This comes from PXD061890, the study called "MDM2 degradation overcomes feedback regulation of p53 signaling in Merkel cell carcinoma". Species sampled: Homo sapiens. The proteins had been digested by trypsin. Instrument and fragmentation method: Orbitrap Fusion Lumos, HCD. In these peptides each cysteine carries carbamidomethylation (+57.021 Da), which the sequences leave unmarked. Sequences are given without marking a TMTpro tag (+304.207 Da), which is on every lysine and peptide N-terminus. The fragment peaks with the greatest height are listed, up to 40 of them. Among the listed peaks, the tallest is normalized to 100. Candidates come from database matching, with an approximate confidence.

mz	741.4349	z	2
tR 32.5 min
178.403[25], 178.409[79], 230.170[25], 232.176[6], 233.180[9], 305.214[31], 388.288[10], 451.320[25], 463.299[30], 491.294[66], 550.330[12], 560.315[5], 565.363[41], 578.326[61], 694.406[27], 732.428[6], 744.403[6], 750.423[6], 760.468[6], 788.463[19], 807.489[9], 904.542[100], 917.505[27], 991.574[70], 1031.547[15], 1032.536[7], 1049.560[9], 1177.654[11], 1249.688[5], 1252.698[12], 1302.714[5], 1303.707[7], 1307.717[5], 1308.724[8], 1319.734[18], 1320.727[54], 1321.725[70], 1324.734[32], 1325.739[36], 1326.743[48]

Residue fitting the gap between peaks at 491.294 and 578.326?
Observed 87.032, residue mass 87.032, matched to serine (S).

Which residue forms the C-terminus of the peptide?
Lysine (K)

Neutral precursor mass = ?
M = (m/z − 1.00728) × 2 = 1480.855 Da.

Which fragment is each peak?
451.320 [y1 +K], 565.363 [y2 +N], 694.406 [y3 +E], 807.489 [y4 +L], 904.542 [y5 +P], 991.574 [y6 +S], 491.294 [b1 +W], 578.326 [b2 +S], 788.463 [b4 +PL], 917.505 [b5 +E], 1031.547 [b6 +N], 560.315 [b2-H2O], 463.299 [a1], 550.330 [a2], 760.468 [a4], 732.428 [prec-H2O^2], 305.214 [whole tag]

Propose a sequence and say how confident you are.
WSPLENK
Certainty: very strong, 99%

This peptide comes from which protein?
Actin-related protein 2/3 complex subunit 1A (ARPC1A, Q92747), residues 104 to 110.

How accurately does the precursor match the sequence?
Calc. m/z 741.4340, error +1.2 ppm.

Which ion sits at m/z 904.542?
Ion: y5. m/z: 904.542. Corresponds to the last 5 residues (PLENK), charge 1+.